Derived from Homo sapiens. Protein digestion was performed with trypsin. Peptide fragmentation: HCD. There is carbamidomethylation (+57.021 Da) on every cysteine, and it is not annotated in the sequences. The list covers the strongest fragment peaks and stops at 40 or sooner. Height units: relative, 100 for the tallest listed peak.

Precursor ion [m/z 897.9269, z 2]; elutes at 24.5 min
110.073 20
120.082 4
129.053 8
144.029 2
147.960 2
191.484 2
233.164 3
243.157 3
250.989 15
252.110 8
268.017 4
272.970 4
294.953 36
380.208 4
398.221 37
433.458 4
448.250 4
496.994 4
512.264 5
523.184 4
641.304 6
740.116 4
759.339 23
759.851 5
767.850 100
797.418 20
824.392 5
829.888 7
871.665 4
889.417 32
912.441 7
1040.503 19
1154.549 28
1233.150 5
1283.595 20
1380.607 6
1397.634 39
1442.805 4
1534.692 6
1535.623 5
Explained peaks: 110.073 [imm. H], 120.082 [imm. F], 233.164 [a2], 252.110 [int. HN], 380.208 [b3-H2O], 398.221 [b3], 448.250 [y4], 512.264 [b4], 641.304 [b5], 759.339 [y14-NH3++], 767.850 [y14++], 797.418 [y7], 824.392 [y15++], 889.417 [parent-NH3++], 912.441 [y8], 1040.503 [y10], 1154.549 [y11], 1283.595 [y12], 1380.607 [y13-NH3], 1397.634 [y13], 1534.692 [y14]
Leading candidate: FIHNENGAN(+0.98)YSVTATR (high, 99%)
Monoisotopic mass: 1793.8333 Da
Mass error: +3.3 ppm
Matched intensity: 76%
Backbone bonds with an ion: 9 of 15
From protein: Interleukin-1 receptor-like 1 (IL1RL1, Q01638)
Protein positions: 183-198
Residues the ladder does not order: G7-A8, Y10-V12, T13-R16